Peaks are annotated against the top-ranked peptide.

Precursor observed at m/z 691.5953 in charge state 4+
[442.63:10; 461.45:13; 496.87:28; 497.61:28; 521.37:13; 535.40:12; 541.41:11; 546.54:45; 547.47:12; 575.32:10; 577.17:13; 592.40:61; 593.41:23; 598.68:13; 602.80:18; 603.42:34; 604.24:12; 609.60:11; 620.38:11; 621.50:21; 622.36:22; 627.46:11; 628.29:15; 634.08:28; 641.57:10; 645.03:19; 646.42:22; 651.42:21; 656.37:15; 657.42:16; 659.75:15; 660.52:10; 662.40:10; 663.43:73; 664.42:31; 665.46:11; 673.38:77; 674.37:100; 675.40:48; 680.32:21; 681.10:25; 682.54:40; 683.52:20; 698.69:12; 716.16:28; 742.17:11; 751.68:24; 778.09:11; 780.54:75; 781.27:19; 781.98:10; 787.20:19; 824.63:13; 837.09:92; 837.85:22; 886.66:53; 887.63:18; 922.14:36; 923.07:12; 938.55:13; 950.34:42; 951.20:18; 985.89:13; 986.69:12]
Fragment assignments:
m/z 641.57: y14 2+
m/z 780.54: y16 2+ +YD
m/z 837.09: y17 2+ +L
m/z 886.66: y18 2+ +V
m/z 922.14: y19 2+ +A
m/z 985.89: y20 2+ +Q
m/z 546.54: b10 2+
m/z 742.17: b13 2+ +LYD
Interpretation: VRPSPQQQAVLYDEAAAGGSHGNSPAR
Est. probability: 0.90
Runners-up: none
Calculated mass: 2762.3485 Da
Mass error: +1.3 ppm
Matched intensity: 21%
Cleavages seen: 6 of 26
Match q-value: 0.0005
Source protein: Uncharacterized protein (CHLRE_12g498150v5, A0A2K3D3E8)
Position in protein: 558-584
Observed mass: 2762.352 Da
Order not shown by the fragments: V1-Q7, Y12-D13, E14-R27

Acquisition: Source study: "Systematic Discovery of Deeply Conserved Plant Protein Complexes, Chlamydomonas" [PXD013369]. The specimen is from Chlamydomonas reinhardtii. For digestion, trypsin was used. Fragmentation mode: CID. Fragment m/z values are accurate only to about 0.5.